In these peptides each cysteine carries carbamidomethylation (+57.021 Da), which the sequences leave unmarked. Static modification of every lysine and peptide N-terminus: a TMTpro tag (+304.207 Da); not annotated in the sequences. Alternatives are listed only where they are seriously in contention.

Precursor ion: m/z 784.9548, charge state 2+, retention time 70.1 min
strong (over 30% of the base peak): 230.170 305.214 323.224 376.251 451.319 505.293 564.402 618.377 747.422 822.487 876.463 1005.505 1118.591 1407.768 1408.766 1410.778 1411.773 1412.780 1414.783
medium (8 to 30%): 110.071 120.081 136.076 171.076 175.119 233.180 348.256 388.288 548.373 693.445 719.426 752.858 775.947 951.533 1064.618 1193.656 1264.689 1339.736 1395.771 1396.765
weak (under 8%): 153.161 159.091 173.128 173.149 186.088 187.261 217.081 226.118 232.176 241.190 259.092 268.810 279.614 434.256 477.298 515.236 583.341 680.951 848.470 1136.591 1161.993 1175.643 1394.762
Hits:
1. AELEEELK (prob. 99%)
Mods: only the fixed ones | Explained intensity: 48% | Cleavages seen: 7 of 7 | Termini: one end was not made by the enzyme
Peak assignments:
- 451.319: y1+
- 564.402: y2+
- 693.445: y3+
- 822.487: y4+
- 951.533: y5+
- 1064.618: y6+
- 1193.656: y7+
- 376.251: b1+
- 505.293: b2+
- 618.377: b3+
- 747.422: b4+
- 876.463: b5+
- 1005.505: b6+
- 1118.591: b7+
- 1175.643: y7-H2O+
- 348.256: a1+
- 477.298: a2+
- 719.426: a4+
- 848.470: a5+
- 775.947: prec-H2O++
- 259.092: internal-EE
- 305.214: whole tag

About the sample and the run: The biological material was derived from Homo sapiens. Peptides were produced with trypsin as the protease. Spectra from Orbitrap Exploris 480, fragmentation method HCD.